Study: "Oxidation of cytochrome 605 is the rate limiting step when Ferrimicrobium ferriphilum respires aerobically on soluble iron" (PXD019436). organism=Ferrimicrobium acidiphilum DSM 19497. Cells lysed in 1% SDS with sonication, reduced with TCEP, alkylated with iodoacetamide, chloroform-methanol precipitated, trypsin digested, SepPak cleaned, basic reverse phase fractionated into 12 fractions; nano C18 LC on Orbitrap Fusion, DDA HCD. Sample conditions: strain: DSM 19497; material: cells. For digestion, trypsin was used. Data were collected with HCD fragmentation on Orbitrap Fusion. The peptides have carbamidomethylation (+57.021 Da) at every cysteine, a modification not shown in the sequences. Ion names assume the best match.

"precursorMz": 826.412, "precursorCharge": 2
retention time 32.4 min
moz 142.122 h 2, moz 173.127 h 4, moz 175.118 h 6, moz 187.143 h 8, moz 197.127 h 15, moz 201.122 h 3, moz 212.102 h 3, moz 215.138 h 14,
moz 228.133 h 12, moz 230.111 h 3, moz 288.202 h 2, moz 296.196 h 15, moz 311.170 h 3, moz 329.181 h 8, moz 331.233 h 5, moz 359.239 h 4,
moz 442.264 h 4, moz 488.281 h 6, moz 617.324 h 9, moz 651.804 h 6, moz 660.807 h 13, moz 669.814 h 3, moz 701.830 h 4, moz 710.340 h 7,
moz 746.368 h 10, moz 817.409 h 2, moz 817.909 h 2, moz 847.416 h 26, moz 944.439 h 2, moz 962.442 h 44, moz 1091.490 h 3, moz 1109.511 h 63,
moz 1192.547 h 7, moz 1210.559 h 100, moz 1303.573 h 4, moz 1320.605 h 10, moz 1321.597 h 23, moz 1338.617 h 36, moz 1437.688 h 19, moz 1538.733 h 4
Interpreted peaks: 173.127 (int TV-CO) | 175.118 (y1+) | 187.143 (a2+) | 197.127 (b2-H2O+) | 201.122 (int TV) | 212.102 (int QT-H2O) | 215.138 (b2+) | 228.133 (int VQ) | 230.111 (int QT) | 288.202 (y2+) | 296.196 (b3-H2O+) | 311.170 (int TVQ-H2O) | 329.181 (int TVQ) | 359.239 (y3+) | 442.264 (b4+) | 488.281 (y4+) | 617.324 (y5+) | 660.807 (y11-H2O++) | 669.814 (y11++) | 710.340 (y12-H2O++) | 746.368 (y6+) | 817.409 (parent-H2O++) | 817.909 (parent-H2O++ iso1) | 847.416 (y7+) | 944.439 (y8-H2O+) | 962.442 (y8+) | 1091.490 (y9-H2O+) | 1109.511 (y9+) | 1192.547 (y10-H2O+) | 1210.559 (y10+) | 1320.605 (y11-H2O+) | 1321.597 (y11-NH3+) | 1338.617 (y11+) | 1437.688 (y12+) | 1538.733 (y13+)
Peptide: ITVQTFDTEEEAIR
ID confidence: 0.99
Formula: C71H114N18O27; Explained intensity: 96%; Cleavages seen: 13 of 13; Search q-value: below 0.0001; From protein: Gamma-aminobutyraldehyde dehydrogenase (prr, A0A0D8FY51); Residues: 384-397; Neutral mass: 1650.809 Da; Cleavage: one end was not made by the enzyme; Order not fixed by the main ion series: none